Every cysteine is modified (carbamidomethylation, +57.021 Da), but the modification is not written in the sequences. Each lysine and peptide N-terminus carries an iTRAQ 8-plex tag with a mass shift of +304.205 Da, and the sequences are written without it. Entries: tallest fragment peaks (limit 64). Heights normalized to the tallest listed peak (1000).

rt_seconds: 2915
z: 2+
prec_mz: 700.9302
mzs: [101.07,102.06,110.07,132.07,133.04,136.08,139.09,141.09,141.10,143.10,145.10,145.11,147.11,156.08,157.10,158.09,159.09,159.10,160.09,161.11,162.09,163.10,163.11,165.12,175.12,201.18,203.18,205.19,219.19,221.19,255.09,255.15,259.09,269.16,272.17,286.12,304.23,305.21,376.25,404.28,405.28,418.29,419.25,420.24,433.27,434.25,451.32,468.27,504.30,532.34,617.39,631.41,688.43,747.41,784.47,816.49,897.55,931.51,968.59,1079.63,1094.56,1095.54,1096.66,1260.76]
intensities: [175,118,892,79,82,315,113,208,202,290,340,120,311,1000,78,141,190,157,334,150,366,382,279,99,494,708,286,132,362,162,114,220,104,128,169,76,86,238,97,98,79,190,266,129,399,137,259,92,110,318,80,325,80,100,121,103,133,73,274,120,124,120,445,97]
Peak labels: 175.12 y1 | 272.17 y2 | 784.47 y7 | 897.55 y8 | 968.59 y9 | 433.27 b1 | 617.39 b3 | 688.43 b4 | 816.49 b5 | 158.09 y1-NH3 | 255.15 y2-NH3 | 405.28 a1 | 101.07 Q immonium
Assignment: QALAQISLPR (0.99)
Mods: only the fixed ones | Bonds covered: 7 of 9 | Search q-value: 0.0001 | Species: Homo sapiens | Precursor neutral mass: 1399.846 Da | Stretches of unproven order: I6-L8

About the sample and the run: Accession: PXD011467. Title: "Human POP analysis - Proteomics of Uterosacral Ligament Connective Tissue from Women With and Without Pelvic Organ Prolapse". Derived from Homo sapiens. Recorded for this sample: material: uterosacral ligament connective tissue. Proteins were proteolysed with trypsin. Run on Q Exactive.